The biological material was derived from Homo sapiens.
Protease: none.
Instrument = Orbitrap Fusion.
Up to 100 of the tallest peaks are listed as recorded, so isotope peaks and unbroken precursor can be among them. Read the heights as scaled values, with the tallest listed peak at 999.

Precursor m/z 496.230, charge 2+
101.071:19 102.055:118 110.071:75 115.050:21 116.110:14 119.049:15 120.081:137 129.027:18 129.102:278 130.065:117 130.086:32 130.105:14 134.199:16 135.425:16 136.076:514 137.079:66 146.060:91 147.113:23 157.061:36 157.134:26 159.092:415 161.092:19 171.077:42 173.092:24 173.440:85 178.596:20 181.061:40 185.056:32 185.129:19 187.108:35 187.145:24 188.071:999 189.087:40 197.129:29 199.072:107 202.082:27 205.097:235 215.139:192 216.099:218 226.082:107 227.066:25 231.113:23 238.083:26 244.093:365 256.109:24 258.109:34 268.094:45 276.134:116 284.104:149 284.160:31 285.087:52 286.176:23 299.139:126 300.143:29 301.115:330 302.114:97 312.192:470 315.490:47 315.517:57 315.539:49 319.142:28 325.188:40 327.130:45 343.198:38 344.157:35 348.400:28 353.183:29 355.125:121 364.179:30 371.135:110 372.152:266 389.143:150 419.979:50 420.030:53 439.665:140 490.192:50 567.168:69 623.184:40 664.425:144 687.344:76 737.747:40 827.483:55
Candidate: NEGALTSNW (99%)
Explained intensity: 33%; Backbone bonds with an ion: 5 of 8; Protein match: CREB3 regulatory factor (CREBRF, Q8IUR6); Organism: Homo sapiens; Neutral mass: 990.445 Da; Stretches of unproven order: N1-E2, L5-S7
Ion assignments: 159.092 = immonium W, 244.093 = b2, 301.115 = b3, 372.152 = b4, 205.097 = y1, 216.099 = a2, 389.143 = y3-NH3, 355.125 = b4-NH3, 102.055 = immonium E, 226.082 = b2-H2O, 302.114 = y2-NH3, 490.192 = y4-NH3, 343.198 = internal GALT, 344.157 = a4, 258.109 = internal EGA, 319.142 = y2, 227.066 = b2-NH3, 286.176 = internal ALT